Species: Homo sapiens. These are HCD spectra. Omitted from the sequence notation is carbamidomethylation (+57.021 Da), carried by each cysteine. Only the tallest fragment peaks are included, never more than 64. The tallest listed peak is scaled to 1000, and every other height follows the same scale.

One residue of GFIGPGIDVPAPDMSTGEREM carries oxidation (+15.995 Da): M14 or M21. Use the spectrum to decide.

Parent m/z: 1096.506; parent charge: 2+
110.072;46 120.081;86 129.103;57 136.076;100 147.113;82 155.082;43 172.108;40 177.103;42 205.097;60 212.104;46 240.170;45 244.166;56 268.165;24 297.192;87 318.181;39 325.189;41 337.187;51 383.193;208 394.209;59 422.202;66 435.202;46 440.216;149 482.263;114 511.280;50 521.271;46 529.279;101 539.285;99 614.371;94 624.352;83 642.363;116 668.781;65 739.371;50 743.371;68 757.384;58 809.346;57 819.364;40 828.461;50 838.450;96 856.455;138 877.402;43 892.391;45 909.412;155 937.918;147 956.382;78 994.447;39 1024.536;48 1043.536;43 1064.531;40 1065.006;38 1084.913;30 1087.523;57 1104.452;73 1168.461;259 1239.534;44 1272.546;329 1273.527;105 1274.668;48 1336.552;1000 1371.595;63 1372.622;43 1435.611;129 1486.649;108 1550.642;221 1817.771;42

M14, not M21, is consistent with y3+ at 435.202 and y7+ at 809.346. Site = M14; peptide = GFIGPGIDVPAPDM(ox)STGEREM.

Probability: 0.99
Fragment assignments: 435.20 y3+, 809.35 y7+, 956.38 y8+, 1168.46 y10+, 1336.55 y12+, 668.78 y12++, 1435.61 y13+, 1550.64 y14+, 909.41 y17++, 937.92 y18++, 994.45 y19++, 205.10 b2+, 318.18 b3+, 529.28 b6+, 642.36 b7+, 757.38 b8+, 856.46 b9+, 1024.54 b11+, 1272.55 y12-CH4SO+, 1486.65 y14-CH4SO+, 877.40 y17-CH4SO++, 624.35 b7-H2O+, 739.37 b8-H2O+, 838.45 b9-H2O+, 177.10 a2+, 828.46 a9+, 155.08 internal GP, 212.10 internal GPG, 268.17 internal IGP, 325.19 internal IGPG, 383.19 internal PGID, 482.26 internal PGIDV, 120.08 immonium F